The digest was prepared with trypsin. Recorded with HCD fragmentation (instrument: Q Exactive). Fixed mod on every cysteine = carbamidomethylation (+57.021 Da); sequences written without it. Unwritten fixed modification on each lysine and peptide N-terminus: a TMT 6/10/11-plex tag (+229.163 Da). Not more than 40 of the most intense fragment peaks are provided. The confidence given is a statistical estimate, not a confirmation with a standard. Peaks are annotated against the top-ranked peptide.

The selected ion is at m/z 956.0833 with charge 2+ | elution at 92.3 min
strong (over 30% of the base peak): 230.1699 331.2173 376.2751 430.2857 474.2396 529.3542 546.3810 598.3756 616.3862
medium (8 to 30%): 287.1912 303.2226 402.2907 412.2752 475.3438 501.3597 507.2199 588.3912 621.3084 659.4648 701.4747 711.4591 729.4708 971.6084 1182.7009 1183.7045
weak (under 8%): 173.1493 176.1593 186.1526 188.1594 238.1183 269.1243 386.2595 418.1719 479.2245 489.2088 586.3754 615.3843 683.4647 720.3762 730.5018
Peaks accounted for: 376.2751 -> y1 +K, 475.3438 -> y2 +V, 546.3810 -> y3 +A, 659.4648 -> y4 +L, 730.5018 -> y5 +A, 971.6084 -> y8 +GPS, 1182.7009 -> y10 +PN, 331.2173 -> b1 +T, 430.2857 -> b2 +V, 529.3542 -> b3 +V, 616.3862 -> b4 +S, 729.4708 -> b5 +I, 412.2752 -> b2-18, 598.3756 -> b4-18, 711.4591 -> b5-18, 303.2226 -> a1, 402.2907 -> a2, 501.3597 -> a3, 588.3912 -> a4, 701.4747 -> a5, 269.1243 -> internal PNG, 230.1699 -> tag ion
Match: TVVSIPNGPSALAVK (confidence 99%)
Mods: only the fixed ones | Elemental formula: C81[13C]8H153N19[15N]2O24 | Calculated mass: 1910.1606 Da | Intensity explained: 81% | Precursor neutral mass: 1910.152 Da | Stretches of unproven order: P6-N7, G8-S10